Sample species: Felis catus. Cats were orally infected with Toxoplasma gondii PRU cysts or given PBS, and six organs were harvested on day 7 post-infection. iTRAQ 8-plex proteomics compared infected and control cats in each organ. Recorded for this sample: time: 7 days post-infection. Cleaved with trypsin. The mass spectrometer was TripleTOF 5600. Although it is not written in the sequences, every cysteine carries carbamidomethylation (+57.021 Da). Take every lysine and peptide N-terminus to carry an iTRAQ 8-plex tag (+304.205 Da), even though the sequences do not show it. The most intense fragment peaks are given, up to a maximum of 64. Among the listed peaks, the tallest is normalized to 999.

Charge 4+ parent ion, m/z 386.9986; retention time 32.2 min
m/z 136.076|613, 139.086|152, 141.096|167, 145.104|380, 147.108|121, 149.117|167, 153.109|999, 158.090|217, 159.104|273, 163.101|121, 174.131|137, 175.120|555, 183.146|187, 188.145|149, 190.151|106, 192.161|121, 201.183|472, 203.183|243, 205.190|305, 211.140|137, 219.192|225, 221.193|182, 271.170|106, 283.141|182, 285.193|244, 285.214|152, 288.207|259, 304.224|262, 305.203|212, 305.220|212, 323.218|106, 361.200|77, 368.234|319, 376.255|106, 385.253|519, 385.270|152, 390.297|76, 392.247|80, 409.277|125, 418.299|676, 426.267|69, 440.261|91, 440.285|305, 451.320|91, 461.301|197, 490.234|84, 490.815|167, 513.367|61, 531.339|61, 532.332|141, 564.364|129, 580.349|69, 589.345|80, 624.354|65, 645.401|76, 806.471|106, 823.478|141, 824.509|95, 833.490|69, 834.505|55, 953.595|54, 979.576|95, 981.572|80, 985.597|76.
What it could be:
- IFYKPLR - 0.99
Modifications: only the fixed ones | Mass error: -3.0 ppm | Explained intensity: 29% | Bonds covered: 6 of 6 | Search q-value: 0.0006 | Organism: Felis catus | Measured neutral mass: 1543.965 Da
Peaks accounted for: 136.076 imm. Y; 158.090 y1-NH3+; 175.120 y1+; 288.207 y2+; 368.234 y3-NH3+; 385.253 y3+; 390.297 a1+; 409.277 y4++; 418.299 b1+; 490.815 y5++